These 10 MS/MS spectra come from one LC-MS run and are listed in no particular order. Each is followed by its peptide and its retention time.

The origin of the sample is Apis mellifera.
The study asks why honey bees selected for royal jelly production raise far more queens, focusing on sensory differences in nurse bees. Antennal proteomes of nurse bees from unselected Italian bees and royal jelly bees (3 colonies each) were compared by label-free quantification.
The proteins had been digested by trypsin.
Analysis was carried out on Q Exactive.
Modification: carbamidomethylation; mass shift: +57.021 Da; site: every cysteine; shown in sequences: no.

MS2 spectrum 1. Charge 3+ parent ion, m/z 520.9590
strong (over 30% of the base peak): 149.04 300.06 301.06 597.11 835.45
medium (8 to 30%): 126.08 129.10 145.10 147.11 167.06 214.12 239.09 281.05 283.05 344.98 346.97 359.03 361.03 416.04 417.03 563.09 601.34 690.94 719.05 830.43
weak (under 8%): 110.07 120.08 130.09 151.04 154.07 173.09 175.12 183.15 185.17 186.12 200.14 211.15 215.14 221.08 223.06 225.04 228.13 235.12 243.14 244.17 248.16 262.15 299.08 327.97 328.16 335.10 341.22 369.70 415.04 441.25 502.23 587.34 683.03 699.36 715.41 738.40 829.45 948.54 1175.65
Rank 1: TANVNLIPHNAQIR
Assignment confidence: very strong, 99%
What each peak is: H immonium = 110.07, a2 = 145.10, b2 = 173.09, y1 = 175.12, y6 2+ = 369.70, y5 = 601.34, y6 = 738.40, y7 = 835.45, y8 = 948.54, y10 = 1175.65
Recorded at 32.2 min

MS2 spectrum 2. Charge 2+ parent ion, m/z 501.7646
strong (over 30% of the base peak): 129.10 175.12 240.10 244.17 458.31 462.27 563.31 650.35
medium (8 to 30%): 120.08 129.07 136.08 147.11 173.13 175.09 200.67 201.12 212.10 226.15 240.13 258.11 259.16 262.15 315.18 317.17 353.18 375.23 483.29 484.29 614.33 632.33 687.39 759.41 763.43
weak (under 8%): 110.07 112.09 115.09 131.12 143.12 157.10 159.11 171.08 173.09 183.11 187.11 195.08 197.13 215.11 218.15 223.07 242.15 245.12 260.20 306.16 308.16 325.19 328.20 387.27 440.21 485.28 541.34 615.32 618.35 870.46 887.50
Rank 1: [-17.0265]-QQLSTSLSR
Assignment confidence: very strong, 99%
What each peak is: R-NH3 immonium = 112.09, int. LS-CO = 173.13, y1 = 175.12, int. LS-H2O = 183.11, int. LS = 201.12, a2 = 212.10, b2-NH3 = 223.07, b2 = 240.10, int. QL = 242.15, y2-NH3 = 245.12, y2 = 262.15, a3 = 325.19, b3 = 353.18, y3 = 375.23, b4 = 440.21, y4 = 462.27, y5 = 563.31, y6 = 650.35, y7 = 763.43
Recorded at 24.5 min

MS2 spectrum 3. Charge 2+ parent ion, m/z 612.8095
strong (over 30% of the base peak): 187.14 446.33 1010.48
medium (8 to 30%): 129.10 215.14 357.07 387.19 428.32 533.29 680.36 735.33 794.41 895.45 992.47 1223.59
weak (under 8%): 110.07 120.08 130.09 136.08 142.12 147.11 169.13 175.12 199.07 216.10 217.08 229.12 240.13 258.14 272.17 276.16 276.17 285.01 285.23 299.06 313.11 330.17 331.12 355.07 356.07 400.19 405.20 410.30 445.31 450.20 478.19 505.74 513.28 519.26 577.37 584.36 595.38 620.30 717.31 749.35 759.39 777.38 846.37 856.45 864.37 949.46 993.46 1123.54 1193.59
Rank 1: TLDTNFKEEK
Assignment confidence: very strong, 99%
What each peak is: F immonium = 120.08, y1-H2O = 129.10, y1-NH3 = 130.09, y1 = 147.11, a2 = 187.14, int. DT-H2O = 199.07, b2 = 215.14, int. TN = 216.10, int. DT = 217.08, int. LD = 229.12, y2-H2O = 258.14, y2 = 276.16, int. FK = 276.17, int. DTN-H2O = 313.11, b3 = 330.17, int. DTN = 331.12, y3-H2O = 387.19, y3 = 405.20, int. DTNF = 478.19, y8 2+ = 505.74, int. NFKE = 519.26, y4 = 533.29, y5 = 680.36, y6-NH3 = 777.38, y6 = 794.41, y7 = 895.45, b8 = 949.46, y8-H2O = 992.47, y8-NH3 = 993.46, y8 = 1010.48
Recorded at 12.4 min

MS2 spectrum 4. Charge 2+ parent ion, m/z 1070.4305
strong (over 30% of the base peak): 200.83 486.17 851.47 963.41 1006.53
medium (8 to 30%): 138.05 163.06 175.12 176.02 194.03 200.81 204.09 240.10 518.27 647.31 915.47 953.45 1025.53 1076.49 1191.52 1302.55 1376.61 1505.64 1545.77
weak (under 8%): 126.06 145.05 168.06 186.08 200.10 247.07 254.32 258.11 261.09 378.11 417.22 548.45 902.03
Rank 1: EQMDMEGQDISNDETNQR
Assignment confidence: very strong, 99%
What each peak is: y1 = 175.12, b2-H2O = 240.10, b2 = 258.11, int. MDM = 378.11, y3 = 417.22, b4-H2O = 486.17, y4 = 518.27, y5 = 647.31, y8 = 963.41, y9 = 1076.49, y10 = 1191.52, y11-NH3 = 1302.55, y12 = 1376.61, y13 = 1505.64
Recorded at 22.3 min

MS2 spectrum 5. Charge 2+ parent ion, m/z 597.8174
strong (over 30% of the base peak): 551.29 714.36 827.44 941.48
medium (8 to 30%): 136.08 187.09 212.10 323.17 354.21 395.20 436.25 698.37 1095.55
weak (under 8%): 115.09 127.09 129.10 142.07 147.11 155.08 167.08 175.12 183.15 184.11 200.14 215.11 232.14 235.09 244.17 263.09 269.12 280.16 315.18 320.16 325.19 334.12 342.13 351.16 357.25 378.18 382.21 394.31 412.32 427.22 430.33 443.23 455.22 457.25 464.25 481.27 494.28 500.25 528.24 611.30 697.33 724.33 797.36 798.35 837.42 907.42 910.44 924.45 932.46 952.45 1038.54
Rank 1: VGPNLYGVYGR
Assignment confidence: very strong, 99%
What each peak is: int. GP-CO = 127.09, a2 = 129.10, Y immonium = 136.08, int. GP = 155.08, y1 = 175.12, int. PN-CO = 184.11, int. PN = 212.10, y2-NH3 = 215.11, y2 = 232.14, int. GPN = 269.12, int. YGV = 320.16, int. PNL = 325.19, b4-NH3 = 351.16, y3-NH3 = 378.18, int. GPNL = 382.21, y3 = 395.20, b5-NH3 = 464.25, b5 = 481.27, y4 = 494.28, y5 = 551.29, y6-NH3 = 697.33, y6 = 714.36, y7 = 827.44, y8-NH3 = 924.45, y8 = 941.48, y9 = 1038.54, y10 = 1095.55
Recorded at 35.4 min

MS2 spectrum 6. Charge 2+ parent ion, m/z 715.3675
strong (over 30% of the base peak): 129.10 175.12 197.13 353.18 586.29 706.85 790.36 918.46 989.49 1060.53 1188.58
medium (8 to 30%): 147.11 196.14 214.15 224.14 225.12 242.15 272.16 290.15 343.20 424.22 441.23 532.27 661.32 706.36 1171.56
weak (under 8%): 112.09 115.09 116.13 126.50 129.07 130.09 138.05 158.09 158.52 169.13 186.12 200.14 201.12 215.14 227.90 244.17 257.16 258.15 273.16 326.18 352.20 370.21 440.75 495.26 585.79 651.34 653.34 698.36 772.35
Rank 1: QLQAAKEELEDR
Assignment confidence: very strong, 99%
What each peak is: R-NH3 immonium = 112.09, y1-NH3 = 158.09, y1 = 175.12, int. AK = 200.14, a2 = 214.15, b2-H2O = 224.14, b2-NH3 = 225.12, b2 = 242.15, int. KE = 258.15, y2 = 290.15, b3-H2O = 352.20, b3-NH3 = 353.18, b3 = 370.21, b4-NH3 = 424.22, b8-NH3 2+ = 441.23, y4 = 532.27, y10-H2O 2+ = 585.79, y10-NH3 2+ = 586.29, y11 2+ = 651.34, y5 = 661.32, precursor-H2O 2+ = 706.36, precursor-NH3 2+ = 706.85, y6-H2O = 772.35, y6 = 790.36, y7 = 918.46, y8 = 989.49, y9 = 1060.53, y10-NH3 = 1171.56, y10 = 1188.58
Recorded at 18.2 min

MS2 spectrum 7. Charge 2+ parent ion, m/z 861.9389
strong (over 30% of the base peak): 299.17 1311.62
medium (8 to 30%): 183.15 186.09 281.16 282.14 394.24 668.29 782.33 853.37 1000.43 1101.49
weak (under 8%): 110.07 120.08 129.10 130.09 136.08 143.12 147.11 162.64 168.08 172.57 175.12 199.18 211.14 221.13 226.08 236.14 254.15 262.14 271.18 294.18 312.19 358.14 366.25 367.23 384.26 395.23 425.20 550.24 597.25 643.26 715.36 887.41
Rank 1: QGLLPLTFANAGDYDK
Assignment confidence: very strong, 99%
What each peak is: F immonium = 120.08, y1-H2O = 129.10, y1-NH3 = 130.09, Y immonium = 136.08, y1 = 147.11, b2-H2O = 168.08, int. LP-CO = 183.15, b2 = 186.09, int. LP = 211.14, y2 = 262.14, a3 = 271.18, b3-H2O = 281.16, b3-NH3 = 282.14, int. PLT-H2O = 294.18, b3 = 299.17, int. PLT = 312.19, b4-H2O = 394.24, b4-NH3 = 395.23, y3 = 425.20, y5 = 597.25, y6 = 668.29, y7 = 782.33, y8 = 853.37, y9 = 1000.43, y10 = 1101.49, y12 = 1311.62
Recorded at 75.6 min

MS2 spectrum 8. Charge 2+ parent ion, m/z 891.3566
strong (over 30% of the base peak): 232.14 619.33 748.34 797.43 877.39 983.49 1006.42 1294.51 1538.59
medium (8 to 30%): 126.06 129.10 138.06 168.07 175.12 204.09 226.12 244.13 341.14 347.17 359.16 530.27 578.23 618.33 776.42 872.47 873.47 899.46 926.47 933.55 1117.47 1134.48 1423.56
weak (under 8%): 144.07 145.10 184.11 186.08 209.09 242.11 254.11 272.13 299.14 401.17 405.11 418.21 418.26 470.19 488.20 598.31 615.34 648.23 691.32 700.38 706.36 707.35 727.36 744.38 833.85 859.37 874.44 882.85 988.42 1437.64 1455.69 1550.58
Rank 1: DKDECQEEGICADGR
Assignment confidence: very strong, 99%
What each peak is: y1 = 175.12, b2-H2O = 226.12, y2 = 232.14, b2 = 244.13, b3-H2O = 341.14, y3 = 347.17, b3 = 359.16, int. DEC = 405.11, y4 = 418.21, b4-H2O = 470.19, b4 = 488.20, y5 = 578.23, b5 = 648.23, y6 = 691.32, y7 = 748.34, y14 2+ = 833.85, y8-H2O = 859.37, y8 = 877.39, precursor-NH3 2+ = 882.85, y9-H2O = 988.42, y9 = 1006.42, y10-NH3 = 1117.47, y10 = 1134.48, y11 = 1294.51, y12 = 1423.56, y13 = 1538.59, b13 = 1550.58
Recorded at 11.8 min

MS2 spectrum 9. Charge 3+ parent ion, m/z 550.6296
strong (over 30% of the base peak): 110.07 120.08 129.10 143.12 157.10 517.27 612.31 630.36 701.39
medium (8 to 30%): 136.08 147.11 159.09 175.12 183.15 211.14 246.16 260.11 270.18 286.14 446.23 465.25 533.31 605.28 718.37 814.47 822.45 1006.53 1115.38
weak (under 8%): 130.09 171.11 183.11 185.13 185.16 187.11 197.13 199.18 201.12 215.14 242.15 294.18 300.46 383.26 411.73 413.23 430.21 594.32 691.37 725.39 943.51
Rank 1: GIMQITPSPLFGNFK
Assignment confidence: very strong, 99%
What each peak is: F immonium = 120.08, y1-H2O = 129.10, y1-NH3 = 130.09, a2 = 143.12, y1 = 147.11, b2 = 171.11, y2 = 294.18, y7 2+ = 411.73, b4 = 430.21, y8-H2O 2+ = 446.23, y4 = 465.25, y5 = 612.31, y6 = 725.39, y7 = 822.45, y9 = 1006.53
Probable co-eluting peptide: GVELALAAEAR [z=2] - b2 = 157.10, y1 = 175.12, y2 = 246.16, b3 = 286.14, y5 = 517.27, y6 = 630.36, y7 = 701.39, y9 = 943.51
Recorded at 84.3 min

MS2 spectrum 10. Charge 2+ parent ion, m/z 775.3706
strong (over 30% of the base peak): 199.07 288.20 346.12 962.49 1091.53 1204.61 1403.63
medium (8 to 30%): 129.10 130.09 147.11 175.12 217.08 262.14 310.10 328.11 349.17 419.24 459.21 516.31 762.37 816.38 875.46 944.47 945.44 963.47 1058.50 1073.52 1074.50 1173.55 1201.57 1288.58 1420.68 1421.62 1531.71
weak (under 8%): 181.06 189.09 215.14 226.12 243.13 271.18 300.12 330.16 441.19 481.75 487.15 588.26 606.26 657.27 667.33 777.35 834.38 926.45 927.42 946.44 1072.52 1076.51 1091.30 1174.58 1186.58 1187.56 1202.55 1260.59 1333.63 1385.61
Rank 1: [+42.0106]-SSELESLRQESDK
Assignment confidence: very strong, 99%
What each peak is: y1-H2O = 129.10, y1-NH3 = 130.09, y1 = 147.11, a2 = 189.09, b2-H2O = 199.07, int. EL-CO = 215.14, b2 = 217.08, int. EL = 243.13, y2 = 262.14, b3-H2O = 328.11, int. SEL = 330.16, b3 = 346.12, y3 = 349.17, b4-H2O = 441.19, b4 = 459.21, y8 2+ = 481.75, b6-H2O = 657.27, y11 2+ = 667.33, y6 = 762.37, y7 = 875.46, b8-H2O = 926.45, b8 = 944.47, y8 = 962.49, b9 = 1072.52, y9-H2O = 1073.52, y9-NH3 = 1074.50, y9 = 1091.53, b10 = 1201.57, y10 = 1204.61, b12-H2O = 1385.61, b12 = 1403.63, y12 = 1420.68
Recorded at 35.3 min